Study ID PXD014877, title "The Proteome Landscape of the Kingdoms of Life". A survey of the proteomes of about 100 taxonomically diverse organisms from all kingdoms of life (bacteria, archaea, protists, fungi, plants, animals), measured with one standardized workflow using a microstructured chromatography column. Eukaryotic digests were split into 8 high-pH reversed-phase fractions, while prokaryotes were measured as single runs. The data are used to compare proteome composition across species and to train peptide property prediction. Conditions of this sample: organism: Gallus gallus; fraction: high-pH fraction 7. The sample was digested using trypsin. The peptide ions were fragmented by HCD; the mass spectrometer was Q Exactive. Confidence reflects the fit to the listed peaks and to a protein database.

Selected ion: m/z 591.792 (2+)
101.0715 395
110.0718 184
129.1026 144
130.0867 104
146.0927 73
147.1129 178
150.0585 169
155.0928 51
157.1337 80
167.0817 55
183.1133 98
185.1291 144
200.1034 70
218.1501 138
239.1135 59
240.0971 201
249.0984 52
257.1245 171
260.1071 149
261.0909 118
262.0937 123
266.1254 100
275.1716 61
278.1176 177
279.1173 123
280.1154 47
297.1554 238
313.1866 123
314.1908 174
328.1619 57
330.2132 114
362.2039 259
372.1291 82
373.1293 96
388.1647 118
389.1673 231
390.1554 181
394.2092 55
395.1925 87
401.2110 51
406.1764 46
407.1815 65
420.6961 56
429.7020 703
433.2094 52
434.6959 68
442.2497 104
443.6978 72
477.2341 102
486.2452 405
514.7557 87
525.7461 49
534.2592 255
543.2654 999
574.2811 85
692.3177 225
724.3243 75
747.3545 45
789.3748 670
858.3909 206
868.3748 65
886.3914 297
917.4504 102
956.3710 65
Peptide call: HQAVGELDDAK
Chance of being right: 90%
Modifications: none
Calculated mass: 1181.5677 Da
Matched intensity: 14%
Cleavages seen: 4 of 10
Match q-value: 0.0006
Taxon: Gallus gallus
Residues whose order the peaks leave open: H1-Q2, A3-V4, G5-D9
What each peak is:
ion	m/z
imm(Q)	101.07
imm(H)	110.07
y1-H2O	129.10
y1-NH3	130.09
y1	147.11
y2	218.15
b2-NH3	249.10
b2	266.13
y7	747.35
y9	917.45